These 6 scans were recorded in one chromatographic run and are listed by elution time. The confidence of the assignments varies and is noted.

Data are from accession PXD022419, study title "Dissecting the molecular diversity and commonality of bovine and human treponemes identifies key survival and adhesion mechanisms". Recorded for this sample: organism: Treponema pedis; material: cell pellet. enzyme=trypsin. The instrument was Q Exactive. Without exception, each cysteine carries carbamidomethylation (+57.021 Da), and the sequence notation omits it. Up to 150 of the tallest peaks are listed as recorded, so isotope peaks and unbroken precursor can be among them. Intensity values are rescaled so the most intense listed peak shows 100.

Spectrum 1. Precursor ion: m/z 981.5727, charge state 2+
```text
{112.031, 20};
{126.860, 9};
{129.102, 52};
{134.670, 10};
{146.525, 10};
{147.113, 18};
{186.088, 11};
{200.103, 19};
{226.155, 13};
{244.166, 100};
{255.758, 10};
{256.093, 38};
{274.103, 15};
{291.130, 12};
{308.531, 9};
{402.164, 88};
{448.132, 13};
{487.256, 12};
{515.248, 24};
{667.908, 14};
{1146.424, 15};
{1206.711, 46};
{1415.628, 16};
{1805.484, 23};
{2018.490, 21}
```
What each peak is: y1 +K (147.113), y2 +P (244.166), y12 (1206.711), y13++ +K (667.908), b3 +DSA (274.103), b4 +Q (402.164), b5 +I (515.248), y1-H2O (129.102), y2-H2O (226.155), b3-H2O (256.093), internal QG (186.088), internal AQ (200.103)
Top hit: DSAQIIKPGIQGLNLGLPK [high, 90%]

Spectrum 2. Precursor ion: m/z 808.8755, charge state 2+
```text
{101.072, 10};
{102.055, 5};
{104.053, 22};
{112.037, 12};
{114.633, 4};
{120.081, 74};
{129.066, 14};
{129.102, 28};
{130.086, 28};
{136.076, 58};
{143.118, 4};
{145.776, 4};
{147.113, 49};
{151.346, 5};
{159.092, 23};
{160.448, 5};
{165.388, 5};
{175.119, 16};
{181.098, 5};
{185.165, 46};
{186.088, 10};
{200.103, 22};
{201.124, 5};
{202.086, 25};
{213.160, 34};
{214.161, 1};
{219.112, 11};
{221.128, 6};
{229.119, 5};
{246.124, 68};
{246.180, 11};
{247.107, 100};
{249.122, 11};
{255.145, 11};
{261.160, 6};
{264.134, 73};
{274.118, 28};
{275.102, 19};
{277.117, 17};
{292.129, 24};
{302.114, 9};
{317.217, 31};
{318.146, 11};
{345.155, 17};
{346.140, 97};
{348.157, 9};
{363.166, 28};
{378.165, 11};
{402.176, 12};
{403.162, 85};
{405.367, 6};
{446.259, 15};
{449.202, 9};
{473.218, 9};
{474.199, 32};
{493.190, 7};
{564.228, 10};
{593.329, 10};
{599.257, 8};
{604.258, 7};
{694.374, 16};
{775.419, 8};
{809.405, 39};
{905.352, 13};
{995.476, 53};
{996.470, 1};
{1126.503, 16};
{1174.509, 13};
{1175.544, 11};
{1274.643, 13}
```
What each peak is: y1 +K (147.113), y2 +V (246.180), y3 +A (317.217), y4 +E (446.259), y5 +F (593.329), y6 +T (694.374), y8 +WD (995.476), y9 +M (1126.503), b2 +QY (292.129), b3 +A (363.166), y1-H2O (129.102), y1-NH3 (130.086), b2-H2O (274.118), b2-NH3 (275.102), b3-H2O (345.155), b3-NH3 (346.140), b4-H2O (402.176), b4-NH3 (403.162), b5-H2O (473.218), b5-NH3 (474.199), b6-H2O (604.258), b8-H2O (905.352), a1 (101.072), a2 (264.134), internal AG (129.066), internal AGA (200.103), internal TF-CO (221.128), internal TF (249.122), internal FE (277.117), internal WD (302.114), internal FEA (348.157), internal TFE (378.165), internal TFEA (449.202), internal DTFE (493.190), Imm-E (102.055), Imm-M (104.053), Imm-F (120.081), Imm-Y (136.076), Imm-W (159.092), y8 M+1 (996.470)
Top hit: QYAGAMWDTFEAVK [very high, 99%]

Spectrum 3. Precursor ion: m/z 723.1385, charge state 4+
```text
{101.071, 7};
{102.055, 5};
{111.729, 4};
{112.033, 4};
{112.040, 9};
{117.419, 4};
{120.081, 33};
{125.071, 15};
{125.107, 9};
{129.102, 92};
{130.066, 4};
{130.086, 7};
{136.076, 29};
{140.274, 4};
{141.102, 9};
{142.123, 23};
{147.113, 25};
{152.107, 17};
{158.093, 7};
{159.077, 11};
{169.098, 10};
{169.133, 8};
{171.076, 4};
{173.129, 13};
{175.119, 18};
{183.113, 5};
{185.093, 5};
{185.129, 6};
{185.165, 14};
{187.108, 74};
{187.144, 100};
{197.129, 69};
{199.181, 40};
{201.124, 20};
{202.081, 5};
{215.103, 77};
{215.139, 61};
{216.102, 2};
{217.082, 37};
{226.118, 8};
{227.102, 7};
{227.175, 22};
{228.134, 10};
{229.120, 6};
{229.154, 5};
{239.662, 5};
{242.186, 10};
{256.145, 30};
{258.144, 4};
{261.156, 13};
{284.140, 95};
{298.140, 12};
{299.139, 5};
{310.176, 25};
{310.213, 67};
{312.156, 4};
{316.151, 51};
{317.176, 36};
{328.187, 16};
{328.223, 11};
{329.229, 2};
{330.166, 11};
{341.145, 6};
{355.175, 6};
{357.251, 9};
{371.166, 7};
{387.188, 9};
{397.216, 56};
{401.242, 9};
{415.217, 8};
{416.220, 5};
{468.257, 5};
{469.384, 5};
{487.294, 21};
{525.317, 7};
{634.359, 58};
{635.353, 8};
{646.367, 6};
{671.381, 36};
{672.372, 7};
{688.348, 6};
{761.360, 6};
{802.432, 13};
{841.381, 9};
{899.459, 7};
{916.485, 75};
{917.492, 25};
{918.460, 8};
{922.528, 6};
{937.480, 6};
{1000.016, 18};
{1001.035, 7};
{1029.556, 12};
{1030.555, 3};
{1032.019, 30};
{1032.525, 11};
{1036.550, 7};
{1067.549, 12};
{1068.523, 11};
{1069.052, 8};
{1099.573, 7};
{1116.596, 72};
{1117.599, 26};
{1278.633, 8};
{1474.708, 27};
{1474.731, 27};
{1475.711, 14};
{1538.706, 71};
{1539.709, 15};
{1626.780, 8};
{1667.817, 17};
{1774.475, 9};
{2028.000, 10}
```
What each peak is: y1 +K (147.113), y2 +Y (310.176), y5 +PVQ (634.359), y9 (1067.549), y13 (1538.706), y17++ (1032.019), y17+++ (688.348), b2 +LT (215.139), b3 +L (328.223), y1-H2O (129.102), y1-NH3 (130.086), y13-CH4SO (1474.731), y13-NH3++ (761.360), b2-H2O (197.129), b3-H2O (310.213), a2 (187.144), internal TDV-H2O (298.140), internal LTD-H2O (312.156), internal TDV (316.151), internal LTD (330.166), internal PEN (341.145), internal APW (355.175), internal TDVA (387.188), internal APWI (468.257), internal PWIK (525.317), Imm-Q (101.071), Imm-E (102.055), Imm-Y (136.076), b3 M+1 (329.229), y17++ M+1 (1032.525), y13 M+1 (1539.709)
Top hit: LTLLTDVAPWIKPENMASM[+15.9949]KPVQYK [low, 50%]; or LTLLTDVAPWIKPENM[+15.9949]ASMKPVQYK [very low, 35%]
Positional isomers that this scan does not fully resolve.
Looks chimeric with: DVISINSLDNVVR/2 at m/z 722.40, with y1 (175.119), b2 (215.103), b3 (328.187), b4 (415.217), y8 (916.485), y10 (1116.596)

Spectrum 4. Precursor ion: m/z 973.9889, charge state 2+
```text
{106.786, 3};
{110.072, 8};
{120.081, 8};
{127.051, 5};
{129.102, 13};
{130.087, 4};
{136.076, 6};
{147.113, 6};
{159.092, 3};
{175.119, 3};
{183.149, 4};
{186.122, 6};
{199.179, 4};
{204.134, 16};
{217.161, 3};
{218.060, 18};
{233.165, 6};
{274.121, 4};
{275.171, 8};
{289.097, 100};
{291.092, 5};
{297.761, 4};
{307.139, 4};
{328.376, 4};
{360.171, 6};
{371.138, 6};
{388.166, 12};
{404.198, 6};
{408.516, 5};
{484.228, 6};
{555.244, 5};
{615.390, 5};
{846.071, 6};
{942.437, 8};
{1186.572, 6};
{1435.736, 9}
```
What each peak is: y1 +K (147.113), y2 +G (204.134), y3 +A (275.171), b2 +CG (218.060), b3 +A (289.097), b4 +V (388.166), y1-H2O (129.102), y1-NH3 (130.087), y2-H2O (186.122), a4 (360.171), Imm-H (110.072), Imm-F (120.081)
Top hit: CGAVLMVDMAHFAGLVAGK [high, 90%]

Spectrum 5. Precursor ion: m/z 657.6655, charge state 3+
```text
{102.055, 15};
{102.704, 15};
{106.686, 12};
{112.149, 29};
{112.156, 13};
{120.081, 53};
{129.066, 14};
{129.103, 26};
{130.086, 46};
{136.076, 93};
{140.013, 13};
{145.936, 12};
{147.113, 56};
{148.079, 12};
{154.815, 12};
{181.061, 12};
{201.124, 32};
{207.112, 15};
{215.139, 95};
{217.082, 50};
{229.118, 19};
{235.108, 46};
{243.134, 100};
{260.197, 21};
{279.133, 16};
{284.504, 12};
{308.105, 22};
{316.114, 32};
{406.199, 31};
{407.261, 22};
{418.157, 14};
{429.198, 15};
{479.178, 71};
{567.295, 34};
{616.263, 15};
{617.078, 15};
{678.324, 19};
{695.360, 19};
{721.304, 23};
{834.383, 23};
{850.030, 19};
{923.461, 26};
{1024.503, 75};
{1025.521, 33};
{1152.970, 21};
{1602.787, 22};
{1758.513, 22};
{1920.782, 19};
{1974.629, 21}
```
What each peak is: y1 +K (147.113), y2 +I (260.197), y3 +F (407.261), y4 +C (567.295), y5 +Q (695.360), y7 +DI (923.461), y8 +T (1024.503), b2 +IE (243.134), b3 +Y (406.199), b6 +AED (721.304), b7 +L (834.383), y1-H2O (129.103), y1-NH3 (130.086), y5-NH3 (678.324), a2 (215.139), internal DL-CO (201.124), internal YA-CO (207.112), internal TD (217.082), internal DL (229.118), internal YA (235.108), internal CF (308.105), internal AED (316.114), internal AEDL (429.198), internal YAED (479.178), Imm-E (102.055), Imm-F (120.081), Imm-Y (136.076)
Top hit: IEYAEDLITDIQCFIK [very high, 99%]

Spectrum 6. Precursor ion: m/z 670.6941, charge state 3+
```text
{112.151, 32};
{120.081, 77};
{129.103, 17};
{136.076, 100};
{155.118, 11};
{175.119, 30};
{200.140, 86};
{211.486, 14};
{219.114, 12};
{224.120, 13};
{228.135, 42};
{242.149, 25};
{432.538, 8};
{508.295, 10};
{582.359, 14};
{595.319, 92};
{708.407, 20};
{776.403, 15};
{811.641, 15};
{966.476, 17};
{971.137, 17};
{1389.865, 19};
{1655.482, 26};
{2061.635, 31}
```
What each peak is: y1 +R (175.119), y4 +GLY (508.295), y5 +S (595.319), y6 +I (708.407), b2 +NI (228.135), b5 +IQL (582.359), a2 (200.140), internal IQ (242.149), Imm-Y (136.076)
Top hit: NIIQLLADYGSNISGLYR [high, 90%]